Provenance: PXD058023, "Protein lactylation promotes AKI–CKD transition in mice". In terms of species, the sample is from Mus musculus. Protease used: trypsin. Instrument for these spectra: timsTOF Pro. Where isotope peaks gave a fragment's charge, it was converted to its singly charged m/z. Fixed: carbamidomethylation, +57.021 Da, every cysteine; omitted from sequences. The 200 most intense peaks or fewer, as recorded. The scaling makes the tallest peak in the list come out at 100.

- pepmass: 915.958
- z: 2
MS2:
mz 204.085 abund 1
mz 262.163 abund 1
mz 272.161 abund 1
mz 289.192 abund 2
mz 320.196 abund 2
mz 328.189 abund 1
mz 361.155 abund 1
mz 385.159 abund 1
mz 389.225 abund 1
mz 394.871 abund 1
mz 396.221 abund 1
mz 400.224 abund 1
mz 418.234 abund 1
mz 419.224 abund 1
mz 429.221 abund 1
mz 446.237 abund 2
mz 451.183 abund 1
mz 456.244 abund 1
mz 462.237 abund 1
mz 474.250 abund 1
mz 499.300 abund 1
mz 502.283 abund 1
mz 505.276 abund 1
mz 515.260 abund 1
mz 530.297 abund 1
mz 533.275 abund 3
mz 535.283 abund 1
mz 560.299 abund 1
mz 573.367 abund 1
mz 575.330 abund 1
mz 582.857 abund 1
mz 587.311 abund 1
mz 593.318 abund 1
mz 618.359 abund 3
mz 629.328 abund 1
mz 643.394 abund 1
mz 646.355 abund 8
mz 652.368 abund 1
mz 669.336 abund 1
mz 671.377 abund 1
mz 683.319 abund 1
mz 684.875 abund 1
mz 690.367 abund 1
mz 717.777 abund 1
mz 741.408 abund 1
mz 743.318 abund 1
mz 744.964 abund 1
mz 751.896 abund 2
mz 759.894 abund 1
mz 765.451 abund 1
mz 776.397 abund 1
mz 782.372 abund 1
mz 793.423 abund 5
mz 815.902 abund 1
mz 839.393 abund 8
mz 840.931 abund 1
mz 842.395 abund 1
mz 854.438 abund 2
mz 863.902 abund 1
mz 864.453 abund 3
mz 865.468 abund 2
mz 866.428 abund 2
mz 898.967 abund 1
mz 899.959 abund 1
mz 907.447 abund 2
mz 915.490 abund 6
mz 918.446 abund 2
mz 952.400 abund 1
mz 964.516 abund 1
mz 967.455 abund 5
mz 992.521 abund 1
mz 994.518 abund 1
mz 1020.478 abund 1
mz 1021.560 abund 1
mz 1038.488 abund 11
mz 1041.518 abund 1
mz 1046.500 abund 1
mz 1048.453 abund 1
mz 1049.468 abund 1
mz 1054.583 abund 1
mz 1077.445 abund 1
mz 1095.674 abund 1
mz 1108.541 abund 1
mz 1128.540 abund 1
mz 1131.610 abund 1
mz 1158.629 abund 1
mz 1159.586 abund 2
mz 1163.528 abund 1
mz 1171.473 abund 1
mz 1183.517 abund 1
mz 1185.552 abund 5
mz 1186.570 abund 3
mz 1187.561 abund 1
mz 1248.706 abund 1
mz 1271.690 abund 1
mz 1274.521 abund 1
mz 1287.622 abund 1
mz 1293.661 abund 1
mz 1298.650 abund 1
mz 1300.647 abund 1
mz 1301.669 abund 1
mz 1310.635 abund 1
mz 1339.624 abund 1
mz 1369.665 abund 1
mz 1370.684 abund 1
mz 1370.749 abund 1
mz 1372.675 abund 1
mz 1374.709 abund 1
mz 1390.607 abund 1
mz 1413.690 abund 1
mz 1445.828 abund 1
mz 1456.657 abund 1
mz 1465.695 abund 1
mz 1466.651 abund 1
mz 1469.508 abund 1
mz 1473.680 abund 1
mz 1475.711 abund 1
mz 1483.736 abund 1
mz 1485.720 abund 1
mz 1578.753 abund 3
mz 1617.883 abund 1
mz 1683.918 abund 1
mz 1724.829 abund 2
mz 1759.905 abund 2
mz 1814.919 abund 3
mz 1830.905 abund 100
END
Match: K(+72.02)FNALFAQGNYSEAAK 0.40
Assigned peaks:
- y3, 289.192
- y4, 418.234
- y7, 782.372
- y8, 839.393
- y9, 967.455
- y10, 1038.488
- y11, 1185.552
- y12, 1298.650
- y13, 1369.665
- y14, 1483.736
- y15(2+), 815.902
- b3, 462.237
- b4, 533.275
- b5, 646.355
- b6, 793.423
- b7, 864.453
- b8, 992.521
- b12, 1413.690
- y3-NH3, 272.161
- y4-H2O, 400.224
- y10-H2O, 1020.478
- y14-H2O, 1465.695
- b4-H2O, 515.260
- b5-NH3, 629.328
- b6-NH3, 776.397
- a2, 320.196
- a4, 505.276
- a5, 618.359
- parent-NH3(2+), 907.447
- parent, 1830.905
- int(YSEA), 451.183